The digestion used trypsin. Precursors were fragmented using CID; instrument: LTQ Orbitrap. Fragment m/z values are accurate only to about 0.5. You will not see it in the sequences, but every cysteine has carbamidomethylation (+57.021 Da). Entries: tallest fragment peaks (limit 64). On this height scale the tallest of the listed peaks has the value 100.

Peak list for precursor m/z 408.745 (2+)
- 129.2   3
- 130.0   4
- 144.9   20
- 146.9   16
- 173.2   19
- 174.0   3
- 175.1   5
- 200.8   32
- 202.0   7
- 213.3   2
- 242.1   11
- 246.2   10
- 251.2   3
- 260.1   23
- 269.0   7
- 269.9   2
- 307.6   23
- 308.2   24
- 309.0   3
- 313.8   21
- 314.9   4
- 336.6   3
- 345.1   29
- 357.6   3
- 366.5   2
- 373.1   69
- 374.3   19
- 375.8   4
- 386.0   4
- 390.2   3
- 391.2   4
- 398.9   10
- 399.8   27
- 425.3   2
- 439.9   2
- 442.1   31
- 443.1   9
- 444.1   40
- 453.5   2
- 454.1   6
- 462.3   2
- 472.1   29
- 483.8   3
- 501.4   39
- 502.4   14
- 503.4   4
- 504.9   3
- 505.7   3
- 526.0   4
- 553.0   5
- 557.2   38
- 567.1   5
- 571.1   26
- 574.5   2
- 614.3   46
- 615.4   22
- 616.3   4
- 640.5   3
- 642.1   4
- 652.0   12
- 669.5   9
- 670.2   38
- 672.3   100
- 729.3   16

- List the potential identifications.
  SGDLVVVK
Confidence: 99%

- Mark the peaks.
  146.9 y1 +K, 345.1 y3 +VV, 444.1 y4 +V, 557.2 y5 +L, 672.3 y6 +D, 336.6 y6²⁺, 729.3 y7 +G, 144.9 b2 +SG, 373.1 b4 +DL, 472.1 b5 +V, 571.1 b6 +V, 670.2 b7 +V, 130.0 y1-NH3, 454.1 b5-H2O, 399.8 prec-H2O²⁺

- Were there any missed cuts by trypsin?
  Missed sites: 0.

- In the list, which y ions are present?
  y1, y3, y4, y5, y6 and y7.